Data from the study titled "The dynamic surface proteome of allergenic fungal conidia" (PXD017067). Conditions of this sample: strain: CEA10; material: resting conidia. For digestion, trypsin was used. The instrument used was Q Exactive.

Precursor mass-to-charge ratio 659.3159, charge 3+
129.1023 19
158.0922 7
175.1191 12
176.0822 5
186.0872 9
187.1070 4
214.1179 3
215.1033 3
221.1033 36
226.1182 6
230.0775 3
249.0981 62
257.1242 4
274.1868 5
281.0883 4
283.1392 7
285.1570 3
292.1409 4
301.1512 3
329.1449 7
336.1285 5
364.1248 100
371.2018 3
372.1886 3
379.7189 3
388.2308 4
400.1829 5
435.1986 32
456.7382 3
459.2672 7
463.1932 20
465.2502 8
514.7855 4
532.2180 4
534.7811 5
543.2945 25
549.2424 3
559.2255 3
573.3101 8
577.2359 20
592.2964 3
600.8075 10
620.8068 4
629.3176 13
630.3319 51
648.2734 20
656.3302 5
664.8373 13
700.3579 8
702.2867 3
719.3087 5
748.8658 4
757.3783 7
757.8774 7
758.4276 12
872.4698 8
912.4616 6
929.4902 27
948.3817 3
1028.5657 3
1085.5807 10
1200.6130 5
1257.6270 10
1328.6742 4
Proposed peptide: GQQPLPAYRNDFYPFY 30%; else SEGNGNTTAASGGNPSKIDAK 5%
Neutral mass: 1974.926 Da
Fragment matches under the best match: y2+ at 329.14 | b2+ at 186.09 | b11++ at 620.81 | y7-NH3+ at 948.38 | a2+ at 158.09